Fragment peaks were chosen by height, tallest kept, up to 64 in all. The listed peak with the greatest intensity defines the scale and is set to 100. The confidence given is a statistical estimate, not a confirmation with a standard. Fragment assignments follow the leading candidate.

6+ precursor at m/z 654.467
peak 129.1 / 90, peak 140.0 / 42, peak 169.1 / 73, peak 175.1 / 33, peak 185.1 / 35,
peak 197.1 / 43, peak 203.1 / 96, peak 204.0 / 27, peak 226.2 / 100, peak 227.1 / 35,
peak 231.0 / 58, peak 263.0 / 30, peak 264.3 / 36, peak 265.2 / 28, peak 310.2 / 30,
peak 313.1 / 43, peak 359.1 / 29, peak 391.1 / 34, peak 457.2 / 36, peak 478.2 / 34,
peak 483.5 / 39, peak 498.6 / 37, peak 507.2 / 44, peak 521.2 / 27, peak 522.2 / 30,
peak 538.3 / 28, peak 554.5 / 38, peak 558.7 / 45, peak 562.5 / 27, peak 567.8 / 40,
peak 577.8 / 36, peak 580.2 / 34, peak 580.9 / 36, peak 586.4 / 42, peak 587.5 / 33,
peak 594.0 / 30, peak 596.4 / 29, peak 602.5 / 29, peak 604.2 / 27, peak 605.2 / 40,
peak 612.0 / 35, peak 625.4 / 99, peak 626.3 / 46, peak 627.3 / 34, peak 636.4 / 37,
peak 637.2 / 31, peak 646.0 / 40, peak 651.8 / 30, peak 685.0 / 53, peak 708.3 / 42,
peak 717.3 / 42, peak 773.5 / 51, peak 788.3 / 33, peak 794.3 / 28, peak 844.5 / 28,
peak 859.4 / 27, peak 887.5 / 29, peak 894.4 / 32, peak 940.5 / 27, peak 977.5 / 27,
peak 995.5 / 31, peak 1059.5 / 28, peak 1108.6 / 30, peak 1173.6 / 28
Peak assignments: none made
Best match: unassigned
Neutral mass: 3920.758 Da

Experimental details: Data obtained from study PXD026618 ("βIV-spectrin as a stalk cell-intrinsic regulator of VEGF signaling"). Sampled organism(s): Mus musculus. Sample details: material: endothelial cells. Mass spectrometer: Orbitrap Fusion Lumos. Fragment tolerance: 0.5 m/z.